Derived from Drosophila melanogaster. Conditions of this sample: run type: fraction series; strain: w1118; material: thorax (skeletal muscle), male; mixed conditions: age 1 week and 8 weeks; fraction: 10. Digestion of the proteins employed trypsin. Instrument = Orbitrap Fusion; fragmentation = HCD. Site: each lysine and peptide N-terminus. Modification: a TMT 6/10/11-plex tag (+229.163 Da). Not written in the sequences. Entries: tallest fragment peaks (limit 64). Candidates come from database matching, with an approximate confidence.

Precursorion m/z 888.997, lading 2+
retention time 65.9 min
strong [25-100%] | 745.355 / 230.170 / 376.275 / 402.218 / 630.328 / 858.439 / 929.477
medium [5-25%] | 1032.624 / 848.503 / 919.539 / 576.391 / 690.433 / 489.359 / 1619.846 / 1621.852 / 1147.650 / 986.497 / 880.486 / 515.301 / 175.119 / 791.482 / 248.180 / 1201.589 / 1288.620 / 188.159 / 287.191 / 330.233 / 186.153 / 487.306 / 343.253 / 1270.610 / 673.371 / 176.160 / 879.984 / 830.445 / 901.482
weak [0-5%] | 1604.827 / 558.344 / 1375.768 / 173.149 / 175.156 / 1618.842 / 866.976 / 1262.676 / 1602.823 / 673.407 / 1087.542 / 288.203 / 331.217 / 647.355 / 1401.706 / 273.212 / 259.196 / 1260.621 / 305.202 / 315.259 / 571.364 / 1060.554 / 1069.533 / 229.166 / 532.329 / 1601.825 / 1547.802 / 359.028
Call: GDLDDLAGTNSLK, high
Mods: only the fixed ones
Monoisotopic mass: 1775.9671 Da
Share of listed intensity explained: 81%
Bond coverage: 12 of 12
Measured neutral mass: 1775.979 Da
Interpreted peaks: 230.170 -> cleaved tag; 259.196 -> a1; 287.191 -> b1; 376.275 -> y1; 402.218 -> b2; 487.306 -> a3; 489.359 -> y2; 515.301 -> b3; 576.391 -> y3; 630.328 -> b4; 673.407 -> y4-NH3; 690.433 -> y4; 745.355 -> b5; 791.482 -> y5; 830.445 -> a6; 848.503 -> y6; 858.439 -> b6; 879.984 -> prec-H2O(2+); 880.486 -> prec-H2O(2+) isotope; 901.482 -> a7; 919.539 -> y7; 929.477 -> b7; 986.497 -> b8; 1032.624 -> y8; 1069.533 -> b9-H2O; 1087.542 -> b9; 1147.650 -> y9; 1201.589 -> b10; 1260.621 -> a11; 1262.676 -> y10; 1270.610 -> b11-H2O; 1288.620 -> b11; 1375.768 -> y11; 1401.706 -> b12